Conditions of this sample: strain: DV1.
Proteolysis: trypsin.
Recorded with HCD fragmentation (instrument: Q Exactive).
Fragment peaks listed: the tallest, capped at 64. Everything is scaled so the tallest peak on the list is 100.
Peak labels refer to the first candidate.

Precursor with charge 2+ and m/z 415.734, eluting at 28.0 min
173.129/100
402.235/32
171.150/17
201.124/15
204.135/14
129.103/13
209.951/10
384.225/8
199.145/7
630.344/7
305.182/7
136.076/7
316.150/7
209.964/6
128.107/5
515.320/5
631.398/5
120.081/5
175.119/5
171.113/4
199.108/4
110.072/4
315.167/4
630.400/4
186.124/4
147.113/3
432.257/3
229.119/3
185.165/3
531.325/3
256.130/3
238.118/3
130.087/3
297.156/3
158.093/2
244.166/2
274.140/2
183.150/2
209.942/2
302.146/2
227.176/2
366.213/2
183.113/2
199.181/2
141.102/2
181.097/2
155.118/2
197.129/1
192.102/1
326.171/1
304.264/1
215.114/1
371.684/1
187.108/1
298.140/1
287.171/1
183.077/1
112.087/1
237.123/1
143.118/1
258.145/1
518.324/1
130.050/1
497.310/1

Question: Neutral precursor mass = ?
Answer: The m/z less the proton mass (1.00728), all multiplied by 2, is 829.453 Da.

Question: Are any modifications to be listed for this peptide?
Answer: No, none.

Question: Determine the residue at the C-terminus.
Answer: K, lysine.

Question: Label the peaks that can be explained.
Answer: y_1-H2O at 129.103 | y_1-NH3 at 130.087 | y_1 at 147.113 | internal PT-CO at 171.113 | a_2 at 173.129 | internal PT-H2O at 181.097 | b_2-H2O at 183.113 | y_2-H2O at 186.124 | y_2-NH3 at 187.108 | internal PT at 199.108 | b_2 at 201.124 | y_2 at 204.135 | internal LD at 229.119 | internal PTG-H2O at 238.118 | internal PTG at 256.130 | y_3-H2O at 287.171 | b_3-H2O at 298.140 | y_3 at 305.182 | b_3 at 316.150 | internal DLP at 326.171 | y_4-H2O at 384.225 | y_4 at 402.235 | y_5-H2O at 497.310 | y_5 at 515.320 | y_6 at 630.344

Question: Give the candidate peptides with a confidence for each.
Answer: SLDLPTGK, 99%

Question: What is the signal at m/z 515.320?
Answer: What appears at m/z 515.320 is y_5, namely the last 5 residues (LPTGK), charge 1+.

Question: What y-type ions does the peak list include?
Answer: y1, y2, y3, y4, y5 and y6.

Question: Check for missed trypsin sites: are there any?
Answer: Zero missed sites.

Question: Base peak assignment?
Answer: What appears at m/z 173.129 is a_2, namely the first 2 residues (SL), charge 1+, minus CO.